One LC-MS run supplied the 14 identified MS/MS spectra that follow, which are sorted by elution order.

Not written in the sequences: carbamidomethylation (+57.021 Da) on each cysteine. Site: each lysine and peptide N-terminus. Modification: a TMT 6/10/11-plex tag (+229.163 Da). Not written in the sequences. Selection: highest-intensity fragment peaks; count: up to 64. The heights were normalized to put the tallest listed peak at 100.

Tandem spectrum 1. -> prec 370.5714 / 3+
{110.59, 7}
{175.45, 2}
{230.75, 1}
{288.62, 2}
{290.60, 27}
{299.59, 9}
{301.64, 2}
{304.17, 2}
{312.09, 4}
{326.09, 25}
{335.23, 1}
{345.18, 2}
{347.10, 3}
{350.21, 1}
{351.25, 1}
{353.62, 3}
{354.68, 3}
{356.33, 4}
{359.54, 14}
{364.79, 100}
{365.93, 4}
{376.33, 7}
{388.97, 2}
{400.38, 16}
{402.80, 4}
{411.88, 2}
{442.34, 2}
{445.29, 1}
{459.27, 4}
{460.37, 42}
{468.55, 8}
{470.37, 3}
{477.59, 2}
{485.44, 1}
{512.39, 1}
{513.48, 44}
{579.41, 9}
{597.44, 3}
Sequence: AVLHTALR 99%
PTMs: only the fixed ones
Theoretical neutral mass: 1108.6920 Da
Identified fragments: precursor-18^3 at 364.79, b3 at 513.48, y4 at 460.37, y5-18^2 or y5-17^2 at 290.60, b4^2 at 326.09, b2 at 400.38, y5^2 at 299.59, y5-18 at 579.41, b7^2 at 468.55, b5^2 at 376.33, y5 at 597.44

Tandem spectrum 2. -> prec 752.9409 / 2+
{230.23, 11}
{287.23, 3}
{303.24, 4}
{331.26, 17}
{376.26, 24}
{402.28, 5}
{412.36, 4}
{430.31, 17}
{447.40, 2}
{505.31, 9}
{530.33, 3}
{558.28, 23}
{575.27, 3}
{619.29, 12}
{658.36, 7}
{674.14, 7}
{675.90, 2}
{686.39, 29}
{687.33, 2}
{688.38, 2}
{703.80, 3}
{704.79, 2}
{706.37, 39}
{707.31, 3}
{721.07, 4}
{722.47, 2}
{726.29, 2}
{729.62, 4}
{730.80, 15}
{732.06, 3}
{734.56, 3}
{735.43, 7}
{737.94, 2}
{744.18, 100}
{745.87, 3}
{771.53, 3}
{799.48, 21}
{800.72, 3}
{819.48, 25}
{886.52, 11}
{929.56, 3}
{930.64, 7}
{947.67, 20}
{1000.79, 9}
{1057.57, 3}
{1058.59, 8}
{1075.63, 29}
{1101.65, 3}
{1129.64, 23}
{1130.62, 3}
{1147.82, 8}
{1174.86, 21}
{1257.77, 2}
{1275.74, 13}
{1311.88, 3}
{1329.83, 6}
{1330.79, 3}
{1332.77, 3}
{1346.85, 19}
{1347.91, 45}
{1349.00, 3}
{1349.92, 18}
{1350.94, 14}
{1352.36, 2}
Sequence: TVQQLSNEK 99%
PTMs: only the fixed ones
Theoretical neutral mass: 1503.8663 Da
Identified fragments: precursor-18^2 at 744.18, y4 at 706.37, b4 at 686.39, y7 at 1075.63, y5 at 819.48, y1 at 376.26, b3 at 558.28, b8 at 1129.64, b5 at 799.48, y8 at 1174.86, y6 at 947.67, b2 at 430.31, b1 at 331.26, y3 at 619.29, b6 at 886.52, y2 at 505.31, y7-17 at 1058.59, a2 at 402.28, a1 at 303.24, b2-18 at 412.36, a3 at 530.33, y7-18 at 1057.57, a5 at 771.53, y6-18 at 929.56, y4 isotope at 707.31, b8 isotope at 1130.62, a8 at 1101.65, y4-18 at 688.38, b4 isotope at 687.33

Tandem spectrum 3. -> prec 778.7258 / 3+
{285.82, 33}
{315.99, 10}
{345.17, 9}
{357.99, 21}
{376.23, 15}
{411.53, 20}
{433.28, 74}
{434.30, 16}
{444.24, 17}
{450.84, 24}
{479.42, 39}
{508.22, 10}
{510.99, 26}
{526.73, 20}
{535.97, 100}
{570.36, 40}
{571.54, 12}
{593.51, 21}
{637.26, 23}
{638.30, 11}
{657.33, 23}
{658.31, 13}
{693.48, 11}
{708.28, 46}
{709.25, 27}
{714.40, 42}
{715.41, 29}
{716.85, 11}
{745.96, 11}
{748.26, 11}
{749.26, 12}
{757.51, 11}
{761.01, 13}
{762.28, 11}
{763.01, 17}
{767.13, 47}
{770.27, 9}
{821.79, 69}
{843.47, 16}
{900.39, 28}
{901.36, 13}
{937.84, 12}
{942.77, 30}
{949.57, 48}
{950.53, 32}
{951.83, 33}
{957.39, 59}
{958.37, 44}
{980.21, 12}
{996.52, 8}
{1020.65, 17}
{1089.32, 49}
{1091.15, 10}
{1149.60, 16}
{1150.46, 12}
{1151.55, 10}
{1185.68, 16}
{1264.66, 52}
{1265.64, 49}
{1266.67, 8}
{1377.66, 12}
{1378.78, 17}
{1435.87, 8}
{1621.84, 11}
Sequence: DYEALQAEDIGGEGSHGK 99%
PTMs: only the fixed ones
Theoretical neutral mass: 2333.1541 Da
Identified fragments: y9^2 at 535.97, y2 at 433.28, y8 at 957.39, b9 at 1264.66, b9 isotope at 1265.64, b6 at 949.57, b4 at 708.28, y8 isotope at 958.37, y5 at 714.40, y3 at 570.36, y8^2 at 479.42, y3^2 at 285.82, b16^2 at 951.83, b6 isotope at 950.53, y7 at 900.39, b4 isotope at 709.25, y7^2 at 450.84, y4 at 657.33, b3 at 637.26, y5^2 or y9^3 at 357.99, y10^2 at 593.51, y9-18^2 at 526.73, b7 at 1020.65, y2 isotope at 434.30, y10 at 1185.68, y6 at 843.47, b8 at 1149.60, y1 at 376.23, y4 isotope at 658.31, y7 isotope at 901.36, b8 isotope at 1150.46, b10 at 1377.66, b17^2 at 980.21, y3 isotope at 571.54, y12^2 at 693.48, b3 isotope at 638.30, y13^2 at 757.51, b2 at 508.22, b1 at 345.17

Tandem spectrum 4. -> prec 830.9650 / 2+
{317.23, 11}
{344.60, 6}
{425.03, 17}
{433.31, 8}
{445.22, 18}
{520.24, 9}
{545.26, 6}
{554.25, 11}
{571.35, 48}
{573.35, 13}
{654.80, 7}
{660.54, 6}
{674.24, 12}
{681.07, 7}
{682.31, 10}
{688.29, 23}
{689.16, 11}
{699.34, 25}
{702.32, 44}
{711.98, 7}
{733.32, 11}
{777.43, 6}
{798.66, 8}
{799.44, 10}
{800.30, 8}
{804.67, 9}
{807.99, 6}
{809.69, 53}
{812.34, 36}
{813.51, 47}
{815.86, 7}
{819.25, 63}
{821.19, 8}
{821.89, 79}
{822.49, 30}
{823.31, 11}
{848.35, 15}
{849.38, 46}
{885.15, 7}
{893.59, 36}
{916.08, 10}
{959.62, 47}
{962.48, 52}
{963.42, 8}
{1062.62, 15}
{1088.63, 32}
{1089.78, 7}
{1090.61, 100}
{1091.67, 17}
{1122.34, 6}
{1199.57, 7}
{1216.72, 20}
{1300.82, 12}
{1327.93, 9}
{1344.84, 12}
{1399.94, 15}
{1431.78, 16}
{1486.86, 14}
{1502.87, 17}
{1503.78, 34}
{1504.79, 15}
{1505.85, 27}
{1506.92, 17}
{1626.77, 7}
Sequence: SQQEFIQPIVSR 99%
PTMs: only the fixed ones
Theoretical neutral mass: 1659.9147 Da
Identified fragments: b7 at 1090.61, precursor-18^2 at 821.89, b6 at 962.48, y5 at 571.35, y8 at 959.62, b5 at 849.38, b4 at 702.32, y7 at 812.34, y9 at 1088.63, y6 at 699.34, y10 at 1216.72, b2 at 445.22, b7 isotope at 1091.67, b11 at 1486.86, b3 at 573.35, y11 at 1344.84, b9 at 1300.82, a4 at 674.24, y5-17 at 554.25, b1 at 317.23, y6-17 at 682.31, b6 isotope at 963.42, y9 isotope at 1089.78, y10-17 at 1199.57, a3 at 545.26

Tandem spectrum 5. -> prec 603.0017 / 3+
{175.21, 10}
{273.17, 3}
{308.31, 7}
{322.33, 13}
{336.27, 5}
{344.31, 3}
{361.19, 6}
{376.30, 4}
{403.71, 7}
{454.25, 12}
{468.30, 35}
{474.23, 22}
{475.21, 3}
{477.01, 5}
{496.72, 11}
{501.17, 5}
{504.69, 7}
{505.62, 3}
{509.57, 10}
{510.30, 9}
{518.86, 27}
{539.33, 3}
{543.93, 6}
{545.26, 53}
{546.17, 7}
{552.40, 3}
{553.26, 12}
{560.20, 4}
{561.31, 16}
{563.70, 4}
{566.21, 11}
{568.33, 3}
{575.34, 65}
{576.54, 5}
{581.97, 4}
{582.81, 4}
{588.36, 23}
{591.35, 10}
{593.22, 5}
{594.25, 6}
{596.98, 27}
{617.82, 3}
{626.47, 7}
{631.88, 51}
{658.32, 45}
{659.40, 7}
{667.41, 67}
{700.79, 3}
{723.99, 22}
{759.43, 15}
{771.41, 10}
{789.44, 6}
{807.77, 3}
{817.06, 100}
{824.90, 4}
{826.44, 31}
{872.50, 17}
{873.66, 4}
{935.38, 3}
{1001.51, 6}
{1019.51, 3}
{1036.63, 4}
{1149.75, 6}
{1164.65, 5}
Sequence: RQEYETLIALADR 99%
PTMs: only the fixed ones
Theoretical neutral mass: 1805.9839 Da
Identified fragments: b12^2 at 817.06, b9^2 at 667.41, b7^2 at 575.34, y5 at 545.26, b8^2 at 631.88, y6 at 658.32, b5^2 at 468.30, precursor-18^3 at 596.98, b6^2 at 518.86, y4 at 474.23, b10^2 at 723.99, y8 at 872.50, b11^2 at 759.43, b3^2 at 322.33, b7-18^2 at 566.21, y7 at 771.41, y1 at 175.21, b4^2 at 403.71, y6 isotope at 659.40, y5 isotope at 546.17, y9 at 1001.51, b4-17 at 789.44, y3 at 361.19, y10 at 1164.65, y9^2 at 501.17, b6 at 1036.63, y8 isotope at 873.66, b6-17 at 1019.51, y4 isotope at 475.21, b5 at 935.38

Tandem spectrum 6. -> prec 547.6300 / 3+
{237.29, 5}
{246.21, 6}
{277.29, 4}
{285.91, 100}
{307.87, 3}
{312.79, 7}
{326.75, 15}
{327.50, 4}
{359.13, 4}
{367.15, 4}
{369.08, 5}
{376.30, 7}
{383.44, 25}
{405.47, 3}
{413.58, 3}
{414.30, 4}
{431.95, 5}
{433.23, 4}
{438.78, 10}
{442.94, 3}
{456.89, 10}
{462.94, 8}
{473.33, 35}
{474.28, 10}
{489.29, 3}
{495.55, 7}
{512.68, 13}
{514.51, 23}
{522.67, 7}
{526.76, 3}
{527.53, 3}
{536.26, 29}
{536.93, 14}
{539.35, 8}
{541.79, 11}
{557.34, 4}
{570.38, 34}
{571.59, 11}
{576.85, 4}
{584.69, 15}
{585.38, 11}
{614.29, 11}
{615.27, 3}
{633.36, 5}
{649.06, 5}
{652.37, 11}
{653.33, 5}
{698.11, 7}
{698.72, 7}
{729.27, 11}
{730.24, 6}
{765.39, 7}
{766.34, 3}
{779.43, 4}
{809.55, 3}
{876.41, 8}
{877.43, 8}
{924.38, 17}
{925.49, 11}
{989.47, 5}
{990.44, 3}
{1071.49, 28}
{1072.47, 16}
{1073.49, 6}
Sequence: HWVIFDGPVDAR 99%
PTMs: only the fixed ones
Theoretical neutral mass: 1639.8674 Da
Identified fragments: y10-17 at 1071.49, b4^2 at 383.44, b6^2 at 514.51, y10-17 isotope at 1072.47, b3^2 at 326.75, y6 at 614.29, b3 at 652.37, precursor-18^3 at 541.79, y7 at 729.27, b5^2 at 456.89, y8^2 at 438.78, y8 at 876.41, y5-18 at 539.35, b4 at 765.39, y7 isotope at 730.24, y2 at 246.21, b3 isotope at 653.33, y9 at 989.47, b1 at 367.15, y5 at 557.34, b4 isotope at 766.34, y9 isotope at 990.44, y6 isotope at 615.27, y6^2 at 307.87

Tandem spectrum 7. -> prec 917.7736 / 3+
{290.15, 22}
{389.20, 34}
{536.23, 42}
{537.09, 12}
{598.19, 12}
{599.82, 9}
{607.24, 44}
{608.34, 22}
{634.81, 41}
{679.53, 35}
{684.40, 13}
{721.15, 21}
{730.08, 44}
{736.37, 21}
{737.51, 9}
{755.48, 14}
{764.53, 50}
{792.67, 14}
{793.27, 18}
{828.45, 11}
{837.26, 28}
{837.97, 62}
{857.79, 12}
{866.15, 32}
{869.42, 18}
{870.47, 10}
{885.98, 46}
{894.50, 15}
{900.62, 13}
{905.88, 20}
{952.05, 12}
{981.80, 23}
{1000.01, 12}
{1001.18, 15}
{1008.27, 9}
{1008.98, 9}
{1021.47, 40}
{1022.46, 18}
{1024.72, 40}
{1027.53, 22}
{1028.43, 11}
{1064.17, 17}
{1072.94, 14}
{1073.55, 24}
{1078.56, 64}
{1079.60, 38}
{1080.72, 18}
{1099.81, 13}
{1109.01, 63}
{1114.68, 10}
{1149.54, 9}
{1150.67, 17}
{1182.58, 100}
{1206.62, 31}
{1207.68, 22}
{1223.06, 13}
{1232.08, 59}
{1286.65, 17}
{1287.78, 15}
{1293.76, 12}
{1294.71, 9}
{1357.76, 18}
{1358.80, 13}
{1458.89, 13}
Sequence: GGPGGEGGASASTAATSGAGGDLEAFVDR 99%
PTMs: only the fixed ones
Theoretical neutral mass: 2750.2946 Da
Identified fragments: y10 at 1078.56, b25^2 at 1109.01, b27^2 at 1232.08, b17-18^2 at 764.53, y5 at 607.24, b16^2 at 730.08, y4 at 536.23, b14-18^2 at 634.81, y9 at 1021.47, y10 isotope at 1079.60, b15^2 at 679.53, y3 at 389.20, b20^2 at 866.15, y12 at 1206.62, b19^2 at 837.26, y12 isotope at 1207.68, b11 at 1027.53, y5 isotope at 608.34, y2 at 290.15, y6 at 736.37, b15 at 1357.76, b9 at 869.42, y9 isotope at 1022.46, b14 at 1286.65, b24-18^2 at 1064.17, b21^2 at 894.50, b14 isotope at 1287.78, b24^2 at 1072.94, b6 at 684.40, b15 isotope at 1358.80, y4 isotope at 537.09, b22^2 at 952.05, b19-18^2 at 828.45, b11 isotope at 1028.43, b9 isotope at 870.47, y11 at 1149.54, y6 isotope at 737.51

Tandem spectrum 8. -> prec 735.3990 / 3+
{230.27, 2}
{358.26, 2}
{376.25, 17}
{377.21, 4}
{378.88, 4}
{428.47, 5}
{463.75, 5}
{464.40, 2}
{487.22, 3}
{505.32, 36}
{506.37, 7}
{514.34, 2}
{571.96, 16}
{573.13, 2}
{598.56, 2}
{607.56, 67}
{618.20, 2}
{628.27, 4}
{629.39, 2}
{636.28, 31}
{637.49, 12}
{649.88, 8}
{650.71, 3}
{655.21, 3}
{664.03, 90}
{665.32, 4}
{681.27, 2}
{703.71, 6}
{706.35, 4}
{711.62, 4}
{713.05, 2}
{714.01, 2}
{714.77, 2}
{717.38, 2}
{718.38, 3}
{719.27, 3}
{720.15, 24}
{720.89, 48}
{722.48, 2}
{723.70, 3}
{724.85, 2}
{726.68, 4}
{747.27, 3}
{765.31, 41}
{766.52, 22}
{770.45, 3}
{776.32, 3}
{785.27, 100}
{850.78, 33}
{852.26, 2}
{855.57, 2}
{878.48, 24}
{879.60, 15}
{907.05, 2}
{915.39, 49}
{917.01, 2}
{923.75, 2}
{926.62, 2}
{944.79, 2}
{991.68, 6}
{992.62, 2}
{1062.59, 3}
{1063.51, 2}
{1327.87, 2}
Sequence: GFGHQVATDALIEMEK 99%
PTMs: only the fixed ones
Theoretical neutral mass: 2203.1713 Da
Identified fragments: b13^2 at 785.27, b11^2 at 664.03, b10^2 at 607.56, b15^2 at 915.39, b12^2 at 720.89, y4 at 765.31, y2 at 505.32, b14^2 at 850.78, y3 at 636.28, y5 at 878.48, y1 at 376.25, b9^2 at 571.96, y5 isotope at 879.60, y2 isotope at 506.37, y6 at 991.68, b6^2 at 428.47, b7^2 at 463.75, b5^2 at 378.88, y1 isotope at 377.21, b4 at 628.27, y7 at 1062.59, b6 at 855.57, b8^2 at 514.34, y6 isotope at 992.62, y7 isotope at 1063.51, b4 isotope at 629.39

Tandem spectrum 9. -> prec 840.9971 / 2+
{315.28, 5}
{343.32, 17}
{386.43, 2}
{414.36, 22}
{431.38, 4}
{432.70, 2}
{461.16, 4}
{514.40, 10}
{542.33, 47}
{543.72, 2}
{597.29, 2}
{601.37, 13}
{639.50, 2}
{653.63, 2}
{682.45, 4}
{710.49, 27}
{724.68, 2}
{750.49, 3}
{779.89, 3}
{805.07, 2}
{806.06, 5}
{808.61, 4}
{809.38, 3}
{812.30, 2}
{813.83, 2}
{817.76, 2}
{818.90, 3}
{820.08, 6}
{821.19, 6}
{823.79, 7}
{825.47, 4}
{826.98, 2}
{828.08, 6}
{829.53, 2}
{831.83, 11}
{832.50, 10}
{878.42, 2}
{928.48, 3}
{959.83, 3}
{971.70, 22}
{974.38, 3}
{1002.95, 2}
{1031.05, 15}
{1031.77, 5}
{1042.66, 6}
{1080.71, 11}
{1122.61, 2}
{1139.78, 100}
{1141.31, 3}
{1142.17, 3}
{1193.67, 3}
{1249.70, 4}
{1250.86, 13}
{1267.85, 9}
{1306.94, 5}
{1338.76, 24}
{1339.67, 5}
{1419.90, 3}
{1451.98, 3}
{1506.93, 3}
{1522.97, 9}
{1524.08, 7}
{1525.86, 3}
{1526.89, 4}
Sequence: LAQPAPGSELLLSR 99%
PTMs: only the fixed ones
Theoretical neutral mass: 1679.9773 Da
Identified fragments: y11 at 1139.78, b3 at 542.33, b5 at 710.49, y13 at 1338.76, b2 at 414.36, y9 at 971.70, b1 at 343.32, y12-17 at 1250.86, y5 at 601.37, precursor-18^2 at 831.83, b9 at 1080.71, a3 at 514.40, y12 at 1267.85, y10 at 1042.66, a1 at 315.28, b11 at 1306.94, y13 isotope at 1339.67, y12-18 at 1249.70, a5 at 682.45, b13 at 1506.93, b10 at 1193.67, b12 at 1419.90, a2 at 386.43, b4 at 639.50, y11-17 at 1122.61

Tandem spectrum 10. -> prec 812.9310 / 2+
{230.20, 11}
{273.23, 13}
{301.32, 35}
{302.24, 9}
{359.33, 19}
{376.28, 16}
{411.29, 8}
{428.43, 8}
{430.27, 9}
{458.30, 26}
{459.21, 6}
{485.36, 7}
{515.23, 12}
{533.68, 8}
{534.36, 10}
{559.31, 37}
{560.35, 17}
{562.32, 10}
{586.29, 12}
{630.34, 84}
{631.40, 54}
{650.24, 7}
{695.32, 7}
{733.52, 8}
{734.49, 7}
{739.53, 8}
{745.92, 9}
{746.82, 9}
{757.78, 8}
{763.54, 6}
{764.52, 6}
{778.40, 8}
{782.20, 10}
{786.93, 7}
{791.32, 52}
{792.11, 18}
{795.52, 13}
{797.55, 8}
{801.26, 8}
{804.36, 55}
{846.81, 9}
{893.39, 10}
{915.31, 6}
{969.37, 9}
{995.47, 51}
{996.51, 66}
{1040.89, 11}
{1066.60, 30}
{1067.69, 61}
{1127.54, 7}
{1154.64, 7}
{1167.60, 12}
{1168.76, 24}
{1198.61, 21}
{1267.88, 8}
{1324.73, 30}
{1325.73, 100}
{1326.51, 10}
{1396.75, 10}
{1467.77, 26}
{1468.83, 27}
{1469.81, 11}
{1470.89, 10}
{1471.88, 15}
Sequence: APTSFFDTTPVGR 90%
PTMs: only the fixed ones
Theoretical neutral mass: 1623.8460 Da
Identified fragments: y6 at 630.34, precursor-18^2 at 804.36, b7 at 995.47, b1 at 301.32, y12 at 1324.73, a1 at 273.23, b4 at 586.29, y4 at 428.43, y4-17 at 411.29, b5 at 733.52

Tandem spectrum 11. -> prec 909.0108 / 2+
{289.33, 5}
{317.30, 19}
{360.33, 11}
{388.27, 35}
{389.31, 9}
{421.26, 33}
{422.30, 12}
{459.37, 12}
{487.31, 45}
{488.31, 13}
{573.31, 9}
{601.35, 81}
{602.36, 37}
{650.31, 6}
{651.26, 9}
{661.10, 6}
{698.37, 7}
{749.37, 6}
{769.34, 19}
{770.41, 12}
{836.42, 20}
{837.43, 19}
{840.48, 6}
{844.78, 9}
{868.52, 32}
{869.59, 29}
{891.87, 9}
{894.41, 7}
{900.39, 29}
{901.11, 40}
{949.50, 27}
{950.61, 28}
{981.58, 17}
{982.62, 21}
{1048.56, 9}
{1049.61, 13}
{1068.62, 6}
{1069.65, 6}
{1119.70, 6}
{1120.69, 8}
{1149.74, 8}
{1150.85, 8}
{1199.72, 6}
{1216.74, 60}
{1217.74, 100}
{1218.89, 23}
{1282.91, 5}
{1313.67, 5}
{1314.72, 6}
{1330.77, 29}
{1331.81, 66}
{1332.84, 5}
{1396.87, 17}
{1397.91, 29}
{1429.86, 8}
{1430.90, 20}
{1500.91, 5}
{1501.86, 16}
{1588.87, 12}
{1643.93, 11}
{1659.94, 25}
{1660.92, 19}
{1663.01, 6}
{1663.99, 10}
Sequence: SAVNPAVLSVNDFVR 99%
PTMs: only the fixed ones
Theoretical neutral mass: 1816.0046 Da
Identified fragments: b4 at 601.35, y11 at 1216.74, b3 at 487.31, b4 isotope at 602.36, b2 at 388.27, y3 at 421.26, b7 at 868.52, y12 at 1330.77, y8 at 949.50, y7 at 836.42, b1 at 317.30, b6 at 769.34, b8 at 981.58, b12 at 1396.87, b3 isotope at 488.31, a3 at 459.37, b6 isotope at 770.41, y3 isotope at 422.30, a2 at 360.33, a4 at 573.31, b2 isotope at 389.31, y9 at 1048.56, y13 at 1429.86, b10-18 at 1149.74, b5 at 698.37, a7 at 840.48, y6 at 749.37, y5 at 650.31, b9 at 1068.62, y11-17 at 1199.72, y10 at 1119.70, a1 at 289.33, y14 at 1500.91, y12-17 at 1313.67

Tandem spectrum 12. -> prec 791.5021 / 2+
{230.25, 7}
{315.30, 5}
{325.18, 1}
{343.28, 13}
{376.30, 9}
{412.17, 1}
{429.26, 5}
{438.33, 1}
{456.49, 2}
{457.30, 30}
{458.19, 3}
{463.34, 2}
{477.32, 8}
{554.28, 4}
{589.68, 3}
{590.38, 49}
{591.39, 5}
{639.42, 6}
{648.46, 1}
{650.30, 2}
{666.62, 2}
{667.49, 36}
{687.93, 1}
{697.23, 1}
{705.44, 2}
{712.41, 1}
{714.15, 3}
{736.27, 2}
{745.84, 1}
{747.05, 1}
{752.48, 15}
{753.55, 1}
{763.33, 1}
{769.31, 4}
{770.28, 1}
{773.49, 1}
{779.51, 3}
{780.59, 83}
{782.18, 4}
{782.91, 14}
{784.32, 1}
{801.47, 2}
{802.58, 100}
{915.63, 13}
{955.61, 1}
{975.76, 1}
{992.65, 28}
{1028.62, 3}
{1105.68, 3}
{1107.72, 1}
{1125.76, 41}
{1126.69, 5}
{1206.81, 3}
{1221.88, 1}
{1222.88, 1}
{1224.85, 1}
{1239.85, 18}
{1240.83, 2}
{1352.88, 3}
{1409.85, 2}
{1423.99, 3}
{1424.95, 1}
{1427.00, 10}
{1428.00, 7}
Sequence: LNPLIPDITK 99%
PTMs: only the fixed ones
Theoretical neutral mass: 1580.9907 Da
Identified fragments: y5 at 802.58, b5 at 780.59, y3 at 590.38, y8 at 1125.76, b4 at 667.49, b2 at 457.30, b7 at 992.65, y9 at 1239.85, a5 at 752.48, y6 at 915.63, b1 at 343.28, y1 at 376.30, y2 at 477.32, a4 at 639.42, a2 at 429.26, a1 at 315.30, y3 isotope at 591.39, y8 isotope at 1126.69, b8 at 1105.68, b9 at 1206.81, b2 isotope at 458.19, y7 at 1028.62, y9 isotope at 1240.83, y4 at 705.44

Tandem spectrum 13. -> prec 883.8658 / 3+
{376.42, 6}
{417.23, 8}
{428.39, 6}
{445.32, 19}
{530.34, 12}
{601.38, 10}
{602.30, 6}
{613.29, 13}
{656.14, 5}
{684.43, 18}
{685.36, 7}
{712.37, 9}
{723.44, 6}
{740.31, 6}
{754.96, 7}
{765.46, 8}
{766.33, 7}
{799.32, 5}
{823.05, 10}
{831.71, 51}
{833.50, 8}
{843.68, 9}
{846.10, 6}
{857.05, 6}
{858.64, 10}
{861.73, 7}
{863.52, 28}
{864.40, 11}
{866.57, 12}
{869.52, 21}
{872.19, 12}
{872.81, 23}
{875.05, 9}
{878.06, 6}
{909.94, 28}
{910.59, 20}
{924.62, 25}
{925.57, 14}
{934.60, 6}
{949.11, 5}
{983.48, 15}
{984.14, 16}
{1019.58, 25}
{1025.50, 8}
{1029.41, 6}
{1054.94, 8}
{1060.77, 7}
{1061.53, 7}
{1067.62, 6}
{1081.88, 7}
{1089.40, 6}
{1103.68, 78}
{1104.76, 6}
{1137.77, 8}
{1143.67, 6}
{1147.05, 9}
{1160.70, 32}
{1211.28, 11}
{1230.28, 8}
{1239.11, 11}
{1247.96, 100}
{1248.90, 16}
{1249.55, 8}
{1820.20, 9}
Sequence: TNPAAFPTLQSLVRPLIAGPK 99%
PTMs: only the fixed ones
Theoretical neutral mass: 2648.5783 Da
Identified fragments: b6 at 831.71, b14^2 at 863.52, y15^2 at 909.94, y17^2 at 1019.58, y7 at 924.62, b2 at 445.32, b5 at 684.43, y16^2 at 983.48, y7 isotope at 925.57, b4 at 613.29, y3 at 530.34, y4 at 601.38, a2 at 417.23, b20^2 at 1137.77, y18^2 at 1054.94, b5 isotope at 685.36, y14^2 at 861.73, y12^2 at 754.96, b18^2 at 1060.77, y1 at 376.42, b19^2 at 1089.40, precursor-18^3 at 878.06, y16^3 at 656.14

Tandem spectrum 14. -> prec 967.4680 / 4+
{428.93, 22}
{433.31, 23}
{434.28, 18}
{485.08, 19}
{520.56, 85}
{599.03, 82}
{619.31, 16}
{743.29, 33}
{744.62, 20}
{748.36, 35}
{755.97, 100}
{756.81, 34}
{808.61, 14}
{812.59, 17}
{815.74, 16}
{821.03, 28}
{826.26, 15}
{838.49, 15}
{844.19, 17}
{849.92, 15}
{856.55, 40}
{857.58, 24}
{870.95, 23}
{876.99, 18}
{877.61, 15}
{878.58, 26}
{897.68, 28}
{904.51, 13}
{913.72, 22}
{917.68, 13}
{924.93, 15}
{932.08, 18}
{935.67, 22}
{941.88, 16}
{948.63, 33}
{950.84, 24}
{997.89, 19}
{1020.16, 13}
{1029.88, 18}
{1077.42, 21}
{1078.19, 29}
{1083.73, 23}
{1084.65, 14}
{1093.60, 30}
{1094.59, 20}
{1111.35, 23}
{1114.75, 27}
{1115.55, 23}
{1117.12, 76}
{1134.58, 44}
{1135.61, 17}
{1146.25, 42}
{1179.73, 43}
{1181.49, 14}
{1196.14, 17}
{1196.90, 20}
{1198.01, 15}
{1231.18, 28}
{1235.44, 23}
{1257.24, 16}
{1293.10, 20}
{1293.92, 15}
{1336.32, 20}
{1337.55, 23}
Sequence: ATGGQVLLNLSNLEGEETFDAACLGEAEEVSEER 90%
PTMs: only the fixed ones
Theoretical neutral mass: 3865.8367 Da
Identified fragments: y4 at 520.56, y10 at 1134.58, b7 at 856.55, y6 at 748.36, y8 at 948.63, b6 at 743.29, y20^2 at 1114.75, b7 isotope at 857.58, b9 at 1083.73, y3 at 433.31, y9 at 1077.42, y24^2 at 1336.32, b10 at 1196.90, y10 isotope at 1135.61, y5 at 619.31, b7-18 at 838.49, b10 isotope at 1198.01, y7 at 877.61, b9 isotope at 1084.65

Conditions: Origin (species): Paratrimastix pyriformis. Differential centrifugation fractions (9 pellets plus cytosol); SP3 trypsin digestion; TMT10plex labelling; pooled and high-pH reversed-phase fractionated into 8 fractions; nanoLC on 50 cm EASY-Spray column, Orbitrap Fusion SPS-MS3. Conditions of this sample: material: cells; tmt channels: differential centrifugation subcellular fractions (LOPIT). Protease used: trypsin. Measured on Orbitrap Fusion (CID). Fragment m/z values are accurate only to about 0.5.